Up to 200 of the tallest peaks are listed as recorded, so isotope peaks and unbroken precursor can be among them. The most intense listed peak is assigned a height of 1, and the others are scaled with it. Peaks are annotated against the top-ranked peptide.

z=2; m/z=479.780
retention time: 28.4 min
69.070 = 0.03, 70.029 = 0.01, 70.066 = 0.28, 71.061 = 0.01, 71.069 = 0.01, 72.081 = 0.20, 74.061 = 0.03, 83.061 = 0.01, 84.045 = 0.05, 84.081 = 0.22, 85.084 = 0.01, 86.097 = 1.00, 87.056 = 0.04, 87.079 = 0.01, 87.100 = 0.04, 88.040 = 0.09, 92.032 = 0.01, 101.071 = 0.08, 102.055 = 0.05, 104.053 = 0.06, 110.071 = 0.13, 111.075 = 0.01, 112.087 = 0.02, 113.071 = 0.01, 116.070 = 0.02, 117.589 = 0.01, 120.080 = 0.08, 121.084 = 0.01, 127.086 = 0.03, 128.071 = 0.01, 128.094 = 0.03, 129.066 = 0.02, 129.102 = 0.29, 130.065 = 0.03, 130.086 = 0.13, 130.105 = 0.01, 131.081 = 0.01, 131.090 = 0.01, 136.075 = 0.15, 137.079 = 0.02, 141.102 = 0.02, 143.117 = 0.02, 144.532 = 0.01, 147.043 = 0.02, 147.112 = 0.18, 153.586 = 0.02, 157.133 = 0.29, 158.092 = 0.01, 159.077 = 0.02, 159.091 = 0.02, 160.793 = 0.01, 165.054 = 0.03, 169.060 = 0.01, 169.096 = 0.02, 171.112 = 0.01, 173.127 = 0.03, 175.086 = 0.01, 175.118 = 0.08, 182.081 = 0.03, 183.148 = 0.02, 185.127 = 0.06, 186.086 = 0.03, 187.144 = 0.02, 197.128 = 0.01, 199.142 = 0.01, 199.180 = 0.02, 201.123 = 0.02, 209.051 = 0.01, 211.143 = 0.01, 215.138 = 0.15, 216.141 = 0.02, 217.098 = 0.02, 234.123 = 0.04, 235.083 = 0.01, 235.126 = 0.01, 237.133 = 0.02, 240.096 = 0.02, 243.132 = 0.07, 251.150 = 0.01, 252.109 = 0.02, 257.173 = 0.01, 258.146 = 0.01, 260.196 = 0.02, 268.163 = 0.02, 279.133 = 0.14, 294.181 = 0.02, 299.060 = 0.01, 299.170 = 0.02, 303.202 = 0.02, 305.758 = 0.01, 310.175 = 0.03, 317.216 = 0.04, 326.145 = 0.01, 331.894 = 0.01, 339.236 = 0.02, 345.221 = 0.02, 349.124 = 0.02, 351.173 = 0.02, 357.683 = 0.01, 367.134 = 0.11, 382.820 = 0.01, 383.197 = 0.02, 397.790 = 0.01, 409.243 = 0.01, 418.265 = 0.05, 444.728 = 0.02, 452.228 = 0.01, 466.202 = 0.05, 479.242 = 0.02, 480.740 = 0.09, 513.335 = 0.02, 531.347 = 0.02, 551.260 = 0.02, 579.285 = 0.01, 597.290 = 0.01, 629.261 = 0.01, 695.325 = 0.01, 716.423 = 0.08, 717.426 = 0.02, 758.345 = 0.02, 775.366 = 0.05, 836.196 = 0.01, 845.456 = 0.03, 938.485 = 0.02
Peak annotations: 147.112 [y1 +K], 260.196 [y2 +I], 317.216 [y3 +G], 418.265 [y4 +T], 531.347 [y5 +I], 716.423 [y7 +GQ], 243.132 [b2 +IE], 129.102 [y1-18], 130.086 [y1-17], 201.123 [y4-17^2], 513.335 [y5-18], 257.173 [y5-18^2], 215.138 [a2], 299.170 [int(GQI)], 74.061 [imm T], 84.045 [imm E-18], 84.081 [imm K-17], 86.097 [imm L/I], 101.071 [imm Q], 102.055 [imm E], 85.084 [imm K-17+i], 87.100 [imm L/I+i], 130.105 [y1-18+i], 131.090 [y1-17+i], 216.141 [a2+i], 717.426 [y7+i]
Likeliest peptide: IEGQITGIK
Reliability: 99%
Could also be: none close
Modifications: none | Formula: C42H75N11O14 | Calculated monoisotopic mass: 957.5495 Da | Backbone bonds with an ion: 6 of 8 | Source protein: Putative Copper-sensing transcriptional repressor csoR (NITMOv2_3083, A0A0K2GFV7) | Residues: 28-36 | Observed mass: 957.545 Da | Stretches of unproven order: I1-E2, G3-Q4

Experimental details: Taxon: Nitrospira moscoviensis. Sample details: run type: fraction series; strain: M-1; genome: NZ_CP011801.1; material: cells; medium: NOB mineral salts medium with nitrite; setting: membrane bioreactor, steady state; extract: soluble protein fraction, high pH reversed-phase fractionated; fraction: high pH fraction 3. Digested with trypsin. Measurements were performed with Q Exactive as the instrument.